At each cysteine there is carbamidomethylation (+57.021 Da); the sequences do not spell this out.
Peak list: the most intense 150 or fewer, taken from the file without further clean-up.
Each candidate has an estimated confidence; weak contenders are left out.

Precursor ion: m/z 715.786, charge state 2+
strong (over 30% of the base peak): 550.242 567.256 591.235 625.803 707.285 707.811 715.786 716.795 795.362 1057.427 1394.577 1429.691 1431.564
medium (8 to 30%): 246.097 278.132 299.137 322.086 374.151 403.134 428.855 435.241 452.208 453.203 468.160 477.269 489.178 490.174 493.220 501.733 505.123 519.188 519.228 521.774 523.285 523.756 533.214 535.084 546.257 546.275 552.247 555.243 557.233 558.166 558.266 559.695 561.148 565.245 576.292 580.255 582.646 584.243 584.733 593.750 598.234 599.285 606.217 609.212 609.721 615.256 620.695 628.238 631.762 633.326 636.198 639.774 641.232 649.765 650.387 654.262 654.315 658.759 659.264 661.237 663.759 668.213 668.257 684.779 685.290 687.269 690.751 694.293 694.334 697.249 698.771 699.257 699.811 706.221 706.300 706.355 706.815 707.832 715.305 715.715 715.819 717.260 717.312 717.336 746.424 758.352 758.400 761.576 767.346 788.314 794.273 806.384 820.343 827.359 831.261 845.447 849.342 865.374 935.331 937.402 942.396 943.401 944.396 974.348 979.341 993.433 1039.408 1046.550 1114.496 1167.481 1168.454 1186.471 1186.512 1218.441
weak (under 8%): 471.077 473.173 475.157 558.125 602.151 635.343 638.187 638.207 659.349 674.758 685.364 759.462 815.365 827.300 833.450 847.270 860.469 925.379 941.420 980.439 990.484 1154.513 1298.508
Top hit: NMQDM(ox)VEDYRN
P(correct): 99%
Modified residues: oxidation on M5
Bond coverage: 7 of 10
Protein: Keratin, type II cytoskeletal 1 (KRT1, P04264)
Location: 258-268
Species: Homo sapiens
Specificity: one end was not made by the enzyme
Peak annotations: 567.256 y4 | 795.362 y6 | 942.396 y7 | 1057.427 y8 | 658.759 y10 2+ | 374.151 b3 | 489.178 b4 | 979.341 b8 | 1298.508 b10 | 649.765 b10 2+ | 925.379 y7-NH3 | 993.433 y8-CH4SO | 1039.408 y8-H2O | 1167.481 y9-H2O | 1168.454 y9-NH3 | 584.243 y9-H2O 2+ | 584.733 y9-NH3 2+ | 707.285 p-NH3 2+ | 715.786 p 2+ | 659.264 y10 2+ isotope | 943.401 y7 isotope | 944.396 y7 2nd isotope

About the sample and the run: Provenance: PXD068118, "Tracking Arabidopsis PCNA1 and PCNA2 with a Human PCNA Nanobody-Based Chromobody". This one is from Arabidopsis thaliana. Conditions of this sample: material: flower buds; treatment: pull-down with RFP-Trap; extract: formaldehyde cross-linked RFP-Trap immunoprecipitate. The enzyme used for digestion was trypsin. Instrument for these spectra: timsTOF Pro 2.